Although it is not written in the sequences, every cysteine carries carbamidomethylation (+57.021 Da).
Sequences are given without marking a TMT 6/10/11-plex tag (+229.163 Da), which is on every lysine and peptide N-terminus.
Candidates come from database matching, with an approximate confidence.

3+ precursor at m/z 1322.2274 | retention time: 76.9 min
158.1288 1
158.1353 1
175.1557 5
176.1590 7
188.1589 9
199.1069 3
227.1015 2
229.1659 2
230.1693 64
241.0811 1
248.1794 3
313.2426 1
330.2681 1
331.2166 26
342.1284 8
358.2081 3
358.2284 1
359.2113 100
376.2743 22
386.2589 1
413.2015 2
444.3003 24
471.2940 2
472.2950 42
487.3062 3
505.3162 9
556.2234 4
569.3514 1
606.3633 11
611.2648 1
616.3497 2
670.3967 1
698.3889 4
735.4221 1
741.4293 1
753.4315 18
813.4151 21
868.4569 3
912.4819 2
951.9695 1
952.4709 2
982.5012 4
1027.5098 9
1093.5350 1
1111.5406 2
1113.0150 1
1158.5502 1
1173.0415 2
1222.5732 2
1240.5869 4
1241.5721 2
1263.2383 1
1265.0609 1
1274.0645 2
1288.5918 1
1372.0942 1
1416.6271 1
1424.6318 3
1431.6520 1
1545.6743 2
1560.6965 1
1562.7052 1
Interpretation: EIPEDVDMEEEKES[Phospho]EDS[Phospho]DEENDFTEK
Match probability: 0.99
Precursor mass error: +2.3 ppm; Source protein: WD repeat-containing protein 75 (WDR75, Q8IWA0); Residues: 766-791; Neutral mass: 3963.660 Da; Residues the ladder does not order: E13-D18
Ions assigned: int PE-CO 199.11, int PE 227.10, whole tag 230.17, a1 331.22, int PED 342.13, b1 359.21, y1 376.27, a2 444.30, b2 472.30, y2-H2O 487.31, y2 505.32, int PEDVD 556.22, b3 569.35, y3 606.36, int EEK 616.35, a4 670.40, b4 698.39, y4-H2O 735.42, y4 753.43, b5 813.42, y5 868.46, b6 912.48, b12++ 951.97, b12++ 13C 952.47, y6 982.50, b7 1027.51, y7-H2O 1093.54, y7 1111.54, b8 1158.55, b16-H3PO4++ 1173.04, y8-H2O 1222.57, y8 1240.59, b10 1416.63, y10-H3PO4 1424.63, b11 1545.67

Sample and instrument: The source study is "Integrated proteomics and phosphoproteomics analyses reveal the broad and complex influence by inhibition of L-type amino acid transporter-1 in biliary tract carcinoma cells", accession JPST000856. The specimen is from Homo sapiens. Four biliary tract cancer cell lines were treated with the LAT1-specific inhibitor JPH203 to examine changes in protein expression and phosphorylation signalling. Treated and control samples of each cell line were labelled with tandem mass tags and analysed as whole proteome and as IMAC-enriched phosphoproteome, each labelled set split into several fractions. Experimental condition: strain: KKU-213; material: biliary tract cancer cells; extract: IMAC phosphopeptide enrichment. Proteins were subjected to digestion with trypsin. Analysis was carried out on Q Exactive.